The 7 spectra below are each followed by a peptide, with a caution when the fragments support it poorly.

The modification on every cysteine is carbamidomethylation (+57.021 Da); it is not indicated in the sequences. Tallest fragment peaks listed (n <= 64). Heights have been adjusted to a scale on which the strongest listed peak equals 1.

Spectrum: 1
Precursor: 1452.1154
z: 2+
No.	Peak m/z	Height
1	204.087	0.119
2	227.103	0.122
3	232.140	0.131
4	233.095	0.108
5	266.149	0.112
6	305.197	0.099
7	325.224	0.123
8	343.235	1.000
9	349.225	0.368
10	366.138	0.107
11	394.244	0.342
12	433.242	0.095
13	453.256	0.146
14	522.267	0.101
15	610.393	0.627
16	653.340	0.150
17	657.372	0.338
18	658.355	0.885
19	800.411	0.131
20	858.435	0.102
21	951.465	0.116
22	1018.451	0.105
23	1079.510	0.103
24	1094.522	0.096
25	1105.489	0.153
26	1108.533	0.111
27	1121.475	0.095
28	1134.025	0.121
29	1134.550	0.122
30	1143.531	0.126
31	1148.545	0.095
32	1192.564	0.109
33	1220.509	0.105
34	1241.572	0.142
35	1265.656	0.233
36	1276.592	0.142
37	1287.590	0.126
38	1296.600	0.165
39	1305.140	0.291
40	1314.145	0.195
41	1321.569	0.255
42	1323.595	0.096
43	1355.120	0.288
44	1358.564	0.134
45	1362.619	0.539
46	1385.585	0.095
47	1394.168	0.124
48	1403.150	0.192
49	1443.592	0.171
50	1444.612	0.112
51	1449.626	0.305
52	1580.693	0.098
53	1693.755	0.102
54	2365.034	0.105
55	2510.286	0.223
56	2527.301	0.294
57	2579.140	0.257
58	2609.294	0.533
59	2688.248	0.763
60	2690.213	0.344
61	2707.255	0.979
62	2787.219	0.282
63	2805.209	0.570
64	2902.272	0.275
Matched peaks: [(343.24, "y3"), (610.39, "y6"), (1362.62, "y12"), (394.24, "b4"), (657.37, "b7-H3PO4"), (1403.15, "precursor-H3PO4 2+"), (1443.59, "precursor-NH3 2+"), (1276.59, "b12-H3PO4"), (325.22, "y3-H2O"), (951.47, "b9"), (266.15, "PPA internal"), (1079.51, "b10"), (305.20, "b3-H2O"), (1148.55, "b11-H3PO4")]
Shortlist: {"KPPAPPS[+79.9663]PVQS[+79.9663]QS[+79.9663]PSTNWS[+79.9663]PAVPVK": 0.80, "another sequence or form": 0.20}

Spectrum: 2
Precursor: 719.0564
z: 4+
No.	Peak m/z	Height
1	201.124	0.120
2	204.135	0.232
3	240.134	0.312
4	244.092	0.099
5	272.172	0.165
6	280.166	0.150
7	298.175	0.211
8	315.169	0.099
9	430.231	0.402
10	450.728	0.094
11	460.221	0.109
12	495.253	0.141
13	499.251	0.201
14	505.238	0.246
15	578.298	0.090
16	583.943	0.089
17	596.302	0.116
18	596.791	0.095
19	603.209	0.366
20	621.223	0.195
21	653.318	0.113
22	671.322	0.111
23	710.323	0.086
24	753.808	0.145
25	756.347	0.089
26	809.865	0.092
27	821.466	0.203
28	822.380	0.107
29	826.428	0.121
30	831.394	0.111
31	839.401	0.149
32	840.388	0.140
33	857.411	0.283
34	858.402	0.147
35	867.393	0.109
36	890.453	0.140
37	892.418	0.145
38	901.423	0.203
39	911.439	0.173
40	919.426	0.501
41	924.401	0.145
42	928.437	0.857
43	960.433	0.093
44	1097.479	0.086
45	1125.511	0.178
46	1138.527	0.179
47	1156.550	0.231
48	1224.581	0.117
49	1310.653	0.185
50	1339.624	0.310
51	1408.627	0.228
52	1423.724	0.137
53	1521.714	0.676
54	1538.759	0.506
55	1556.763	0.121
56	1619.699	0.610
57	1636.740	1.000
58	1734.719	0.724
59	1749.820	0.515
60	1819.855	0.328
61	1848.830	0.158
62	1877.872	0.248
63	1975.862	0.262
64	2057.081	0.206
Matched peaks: [(928.44, "b10"), (1734.72, "y15-H3PO4"), (1619.70, "y14-H3PO4"), (919.43, "y8"), (430.23, "y4"), (240.13, "b2-H2O"), (1339.62, "y12-H3PO4"), (857.41, "b9"), (1975.86, "y18-H3PO4"), (204.14, "y2"), (1156.55, "b12"), (821.47, "y8-H3PO4"), (901.42, "y8-H2O"), (499.25, "y5-H3PO4"), (1138.53, "b12-H2O"), (1125.51, "y10-H3PO4"), (839.40, "b9-H2O"), (753.81, "y13-H3PO4 2+"), (924.40, "y16-H3PO4 2+"), (495.25, "b5-H2O"), (840.39, "b9-NH3"), (1224.58, "y11-H3PO4"), (596.30, "b6-H2O"), (653.32, "b7-H2O"), (460.22, "y8 2+"), (822.38, "y7"), (244.09, "GEG internal"), (315.17, "b3")]
Shortlist: {"EKGPTTGEGALDLS[+79.9663]DVHS[+79.9663]PPKS[+79.9663]PEGK": 0.98}
Modified residues: phosphorylation on S14, phosphorylation on S18 and phosphorylation on S22
Chemical formula: C112H184N31O51P3
Bonds covered: 8 of 25

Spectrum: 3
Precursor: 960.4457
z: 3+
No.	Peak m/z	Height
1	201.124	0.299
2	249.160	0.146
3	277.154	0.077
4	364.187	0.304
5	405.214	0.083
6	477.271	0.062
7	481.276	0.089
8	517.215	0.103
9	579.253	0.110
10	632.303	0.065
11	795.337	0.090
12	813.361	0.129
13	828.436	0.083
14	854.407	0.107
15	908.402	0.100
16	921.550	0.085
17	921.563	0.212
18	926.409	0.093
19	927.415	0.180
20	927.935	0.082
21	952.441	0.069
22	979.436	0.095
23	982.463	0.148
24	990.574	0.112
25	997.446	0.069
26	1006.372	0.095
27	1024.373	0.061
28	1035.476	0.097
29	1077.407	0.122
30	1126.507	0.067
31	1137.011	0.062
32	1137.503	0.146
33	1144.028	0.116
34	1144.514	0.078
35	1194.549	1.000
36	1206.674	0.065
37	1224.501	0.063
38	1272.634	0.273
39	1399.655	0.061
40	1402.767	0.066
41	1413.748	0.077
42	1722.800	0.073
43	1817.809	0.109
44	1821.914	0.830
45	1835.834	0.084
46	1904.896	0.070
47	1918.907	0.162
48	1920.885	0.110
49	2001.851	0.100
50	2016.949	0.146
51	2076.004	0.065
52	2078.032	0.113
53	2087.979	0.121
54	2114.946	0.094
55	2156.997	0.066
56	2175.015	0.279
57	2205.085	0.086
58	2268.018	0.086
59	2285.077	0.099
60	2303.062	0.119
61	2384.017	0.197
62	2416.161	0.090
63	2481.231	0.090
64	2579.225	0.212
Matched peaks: [(364.19, "b3"), (201.12, "b2"), (2175.02, "y21-H3PO4"), (2579.23, "y24-H3PO4"), (2384.02, "y22-NH3"), (2016.95, "y19-H3PO4"), (1137.50, "y21 2+ M+1"), (813.36, "y7"), (1077.41, "y9"), (2087.98, "y20-H3PO4"), (2303.06, "y22-H3PO4"), (579.25, "y5"), (2001.85, "y18"), (979.44, "y9-H3PO4"), (2114.95, "y19"), (2416.16, "y23-H3PO4"), (481.28, "y5-H3PO4"), (405.21, "YLQ internal"), (952.44, "y18-H3PO4 2+"), (1126.51, "y10-H3PO4"), (1224.50, "y10"), (1137.01, "y21 2+"), (477.27, "b4")]
Shortlist: {"TVYLQSALSSSTSAEKFPS[+79.9663]PHPS[+79.9663]PAK via the M+2 peak": 0.80, "another sequence or form": 0.20}

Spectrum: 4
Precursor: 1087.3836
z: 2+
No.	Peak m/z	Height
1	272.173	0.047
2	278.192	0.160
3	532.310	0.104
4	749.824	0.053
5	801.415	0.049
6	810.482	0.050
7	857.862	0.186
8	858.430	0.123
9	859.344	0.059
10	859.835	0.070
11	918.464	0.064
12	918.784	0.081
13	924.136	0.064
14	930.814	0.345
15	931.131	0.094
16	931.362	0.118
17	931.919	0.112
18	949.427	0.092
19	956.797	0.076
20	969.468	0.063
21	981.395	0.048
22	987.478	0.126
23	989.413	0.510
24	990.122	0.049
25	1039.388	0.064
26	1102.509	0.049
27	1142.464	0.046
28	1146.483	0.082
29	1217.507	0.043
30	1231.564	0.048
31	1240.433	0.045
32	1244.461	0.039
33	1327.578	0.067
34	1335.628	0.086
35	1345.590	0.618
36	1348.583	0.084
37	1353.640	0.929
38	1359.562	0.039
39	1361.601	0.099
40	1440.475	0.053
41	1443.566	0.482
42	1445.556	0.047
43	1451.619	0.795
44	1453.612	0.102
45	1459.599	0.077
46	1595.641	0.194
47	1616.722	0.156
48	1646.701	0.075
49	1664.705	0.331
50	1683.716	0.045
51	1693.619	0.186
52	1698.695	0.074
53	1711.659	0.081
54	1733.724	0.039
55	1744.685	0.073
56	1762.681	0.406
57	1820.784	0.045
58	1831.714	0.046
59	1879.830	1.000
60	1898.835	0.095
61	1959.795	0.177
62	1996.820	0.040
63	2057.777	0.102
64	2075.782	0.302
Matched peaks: [(987.48, "y9"), (858.43, "y8"), (532.31, "y4"), (969.47, "y9-H2O"), (801.42, "y7"), (1102.51, "y10"), (1231.56, "y11")]
Shortlist: {"S[+79.9663]KPS[+79.9663]S[+79.9663]SEEDEGPGDKQEK": 0.40, "S[+79.9663]KPS[+79.9663]SS[+79.9663]EEDEGPGDKQEK": 0.30, "S[+79.9663]KPSS[+79.9663]S[+79.9663]EEDEGPGDKQEK": 0.20}

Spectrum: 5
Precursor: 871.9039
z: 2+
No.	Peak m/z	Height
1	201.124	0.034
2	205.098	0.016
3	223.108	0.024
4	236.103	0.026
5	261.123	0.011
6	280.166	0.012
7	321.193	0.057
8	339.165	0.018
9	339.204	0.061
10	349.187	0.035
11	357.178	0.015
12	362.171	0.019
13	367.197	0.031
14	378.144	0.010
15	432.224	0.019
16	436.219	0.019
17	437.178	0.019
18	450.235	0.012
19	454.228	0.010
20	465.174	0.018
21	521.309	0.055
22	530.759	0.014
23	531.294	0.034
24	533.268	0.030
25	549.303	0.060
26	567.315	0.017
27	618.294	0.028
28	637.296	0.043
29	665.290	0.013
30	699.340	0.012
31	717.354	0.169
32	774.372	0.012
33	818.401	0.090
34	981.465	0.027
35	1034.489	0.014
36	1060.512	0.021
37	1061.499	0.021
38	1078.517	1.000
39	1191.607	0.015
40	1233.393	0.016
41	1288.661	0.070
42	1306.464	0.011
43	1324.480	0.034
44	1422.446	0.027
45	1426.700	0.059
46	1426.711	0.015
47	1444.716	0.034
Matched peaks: [(1078.52, "y10"), (717.35, "y7"), (818.40, "y8"), (1288.66, "y12"), (637.30, "a6"), (349.19, "y3"), (201.12, "b2"), (1444.72, "y14-H3PO4"), (533.27, "y5"), (981.47, "y9"), (1061.50, "y10-NH3"), (1060.51, "y10-H2O"), (362.17, "PYT internal"), (436.22, "y4"), (465.17, "SS[+79.9663]PI internal"), (567.32, "b6-H3PO4"), (357.18, "b4-H3PO4"), (1191.61, "y11"), (530.76, "y10-H2O 2+"), (665.29, "b6"), (699.34, "y7-H2O"), (261.12, "PY internal"), (454.23, "b5-H3PO4"), (378.14, "S[+79.9663]PI internal")]
Shortlist: {"TVSS[+79.9663]PIPYTPSPSSSR": 0.75, "TVS[+79.9663]SPIPYTPSPSSSR": 0.20}

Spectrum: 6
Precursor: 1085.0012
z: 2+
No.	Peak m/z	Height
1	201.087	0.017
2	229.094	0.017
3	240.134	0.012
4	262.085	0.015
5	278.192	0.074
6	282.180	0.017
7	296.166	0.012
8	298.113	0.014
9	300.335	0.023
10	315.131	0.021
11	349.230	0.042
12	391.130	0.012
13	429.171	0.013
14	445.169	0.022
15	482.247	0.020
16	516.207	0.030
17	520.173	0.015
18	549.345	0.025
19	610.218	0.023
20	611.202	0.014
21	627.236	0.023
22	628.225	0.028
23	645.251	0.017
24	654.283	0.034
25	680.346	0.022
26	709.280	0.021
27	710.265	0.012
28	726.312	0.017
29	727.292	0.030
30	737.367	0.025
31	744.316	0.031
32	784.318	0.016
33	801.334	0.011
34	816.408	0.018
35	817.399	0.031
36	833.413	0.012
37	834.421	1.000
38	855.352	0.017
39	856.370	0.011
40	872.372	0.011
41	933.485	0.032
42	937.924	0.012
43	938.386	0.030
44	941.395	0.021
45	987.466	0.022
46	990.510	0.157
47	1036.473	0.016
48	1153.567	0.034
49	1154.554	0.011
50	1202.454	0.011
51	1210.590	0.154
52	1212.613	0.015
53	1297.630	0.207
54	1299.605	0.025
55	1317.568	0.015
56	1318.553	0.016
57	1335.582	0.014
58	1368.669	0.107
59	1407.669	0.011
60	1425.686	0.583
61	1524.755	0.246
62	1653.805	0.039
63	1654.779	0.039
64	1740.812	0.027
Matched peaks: [(834.42, "y7"), (1425.69, "y14"), (1524.76, "y15"), (1297.63, "y12"), (990.51, "y9"), (1210.59, "y11"), (1368.67, "y13"), (1653.81, "y16"), (1153.57, "y10"), (933.49, "y8"), (817.40, "y7-NH3"), (744.32, "b7"), (516.21, "b5"), (727.29, "b7-NH3"), (628.23, "b6-NH3"), (1740.81, "y17"), (737.37, "y6"), (627.24, "b6-H2O"), (680.35, "y5"), (445.17, "ENNS internal"), (941.40, "b10-H2O"), (315.13, "b3"), (482.25, "y3"), (816.41, "y7-H2O"), (201.09, "b2"), (726.31, "b7-H2O"), (229.09, "NN internal"), (645.25, "b6"), (855.35, "b9-NH3"), (1318.55, "b14-NH3"), (784.32, "b8-NH3"), (1317.57, "b14-H2O"), (1335.58, "b14"), (429.17, "b4"), (296.17, "y2"), (1407.67, "y14-H2O"), (801.33, "b8"), (872.37, "b9")]
Shortlist: {"AENNSEVGASGYGVPGPTWDR[+6.0201]": 0.99}
Modified residues: a heavy SILAC label on R21
Chemical formula: C86[13C]6H135N27O34
Bonds covered: 17 of 20

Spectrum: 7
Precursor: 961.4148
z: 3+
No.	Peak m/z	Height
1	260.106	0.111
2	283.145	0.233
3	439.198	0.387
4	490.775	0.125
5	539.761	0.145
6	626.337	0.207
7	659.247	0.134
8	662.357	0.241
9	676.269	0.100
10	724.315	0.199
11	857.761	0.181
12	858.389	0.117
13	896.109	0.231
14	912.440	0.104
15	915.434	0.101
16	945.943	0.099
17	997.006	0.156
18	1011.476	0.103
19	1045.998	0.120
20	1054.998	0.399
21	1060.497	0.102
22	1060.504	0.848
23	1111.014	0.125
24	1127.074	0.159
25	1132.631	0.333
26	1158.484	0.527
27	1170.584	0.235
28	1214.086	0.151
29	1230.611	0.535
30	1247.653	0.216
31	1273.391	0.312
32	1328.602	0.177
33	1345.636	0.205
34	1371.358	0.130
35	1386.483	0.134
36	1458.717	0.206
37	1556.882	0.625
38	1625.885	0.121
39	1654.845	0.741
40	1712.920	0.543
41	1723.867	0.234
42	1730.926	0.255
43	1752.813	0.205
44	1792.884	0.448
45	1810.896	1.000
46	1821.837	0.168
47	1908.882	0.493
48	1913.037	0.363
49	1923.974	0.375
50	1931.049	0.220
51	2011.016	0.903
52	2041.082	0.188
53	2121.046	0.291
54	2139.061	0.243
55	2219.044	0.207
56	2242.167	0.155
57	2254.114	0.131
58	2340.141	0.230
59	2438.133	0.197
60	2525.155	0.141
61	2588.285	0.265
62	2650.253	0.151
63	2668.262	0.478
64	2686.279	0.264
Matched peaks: [(1060.50, "y8-H3PO4"), (1654.85, "y14-H3PO4"), (1230.61, "y10-H3PO4"), (1158.48, "y8"), (1908.88, "y16-H3PO4"), (1055.00, "y18-H3PO4 2+"), (626.34, "y5-H3PO4"), (1458.72, "y12-H3PO4"), (1752.81, "y14"), (1345.64, "y11-H3PO4"), (724.32, "y5"), (2438.13, "y21-H3PO4"), (1328.60, "y10"), (1821.84, "b18"), (2525.16, "y22-H3PO4"), (659.25, "b7-NH3"), (858.39, "b9-H2O"), (260.11, "b3"), (1011.48, "y17-H3PO4 2+"), (676.27, "b7")]
Shortlist: {"AGMSSNQSISS[+79.9663]PVLDAVPRT[+79.9663]PS[+79.9663]RER": 0.85, "AGMSSNQSIS[+79.9663]SPVLDAVPRT[+79.9663]PS[+79.9663]RER": 0.05}
Modified residues: phosphorylation on S11, phosphorylation on T20 and phosphorylation on S22
Chemical formula: C108H187N36O48P3S
Bonds covered: 7 of 24

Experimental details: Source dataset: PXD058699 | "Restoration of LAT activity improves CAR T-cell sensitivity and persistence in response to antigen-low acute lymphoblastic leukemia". Source organism: Homo sapiens. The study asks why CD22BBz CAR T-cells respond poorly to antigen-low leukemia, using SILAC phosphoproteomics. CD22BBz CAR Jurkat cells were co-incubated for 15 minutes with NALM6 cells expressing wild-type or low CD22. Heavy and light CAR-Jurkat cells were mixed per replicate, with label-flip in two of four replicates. SDS/TCEP lysis, SP3 digestion with Lys-C/trypsin, TiO2 then Fe-NTA phosphopeptide enrichment, high-pH C18 fractionation into 12 concatenated fractions; SILAC (light/medium/heavy) analysed on Q Exactive HF-X. Peptides were produced with trypsin as the protease. MS/MS acquired on Q Exactive HF-X. Charge deconvolution was applied to those fragments whose charge was readable.